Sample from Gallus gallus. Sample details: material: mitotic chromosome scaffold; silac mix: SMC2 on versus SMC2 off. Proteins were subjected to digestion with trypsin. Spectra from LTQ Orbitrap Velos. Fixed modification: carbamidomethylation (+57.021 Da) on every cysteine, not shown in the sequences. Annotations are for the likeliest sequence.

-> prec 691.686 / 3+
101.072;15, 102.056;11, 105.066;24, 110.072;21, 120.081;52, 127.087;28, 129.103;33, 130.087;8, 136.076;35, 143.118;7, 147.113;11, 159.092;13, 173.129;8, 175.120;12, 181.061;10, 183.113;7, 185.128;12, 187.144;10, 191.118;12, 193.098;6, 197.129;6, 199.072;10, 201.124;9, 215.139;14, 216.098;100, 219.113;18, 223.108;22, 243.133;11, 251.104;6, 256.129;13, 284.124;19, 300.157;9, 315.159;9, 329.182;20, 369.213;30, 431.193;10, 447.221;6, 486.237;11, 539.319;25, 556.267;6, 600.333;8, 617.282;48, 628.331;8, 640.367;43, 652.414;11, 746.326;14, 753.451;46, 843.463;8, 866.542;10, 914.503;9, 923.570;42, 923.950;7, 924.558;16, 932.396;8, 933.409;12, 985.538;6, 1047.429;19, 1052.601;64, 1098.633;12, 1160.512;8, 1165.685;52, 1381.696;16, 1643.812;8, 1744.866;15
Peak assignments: no ion series assigned
Hits: not identified
Observed mass: 2072.036 Da